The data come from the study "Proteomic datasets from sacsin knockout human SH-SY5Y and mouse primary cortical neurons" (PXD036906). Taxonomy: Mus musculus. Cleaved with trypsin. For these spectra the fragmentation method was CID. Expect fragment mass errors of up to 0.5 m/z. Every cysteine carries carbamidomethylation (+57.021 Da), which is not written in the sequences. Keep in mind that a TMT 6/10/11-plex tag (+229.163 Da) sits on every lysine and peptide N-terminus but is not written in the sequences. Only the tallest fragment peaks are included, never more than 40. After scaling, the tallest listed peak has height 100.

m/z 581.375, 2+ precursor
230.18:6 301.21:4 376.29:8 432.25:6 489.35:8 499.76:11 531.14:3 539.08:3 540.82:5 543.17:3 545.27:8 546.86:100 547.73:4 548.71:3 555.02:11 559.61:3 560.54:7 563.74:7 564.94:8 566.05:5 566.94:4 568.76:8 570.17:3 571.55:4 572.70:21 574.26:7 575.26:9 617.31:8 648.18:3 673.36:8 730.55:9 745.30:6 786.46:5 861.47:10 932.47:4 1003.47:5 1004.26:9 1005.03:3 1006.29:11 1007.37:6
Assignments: 376.29: y1 +K | 560.54: y3 +AI | 730.55: y5 +GI | 432.25: b2 +MA | 673.36: b5 +GIA | 786.46: b6 +I | 572.70: parent-H2O^2+
Match: MAGIAIK
P(correct): 85%
Alternatives: MAIGAIK (5%)
The order of two neighbouring residues is in doubt.
Modifications: only the fixed ones | Chemical formula: C47[13C]8H98N10[15N]2O12S | Calculated mass: 1160.7357 Da | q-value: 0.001 | Observed mass: 1160.735 Da | Residues whose order the peaks leave open: M1-A2, G3-I4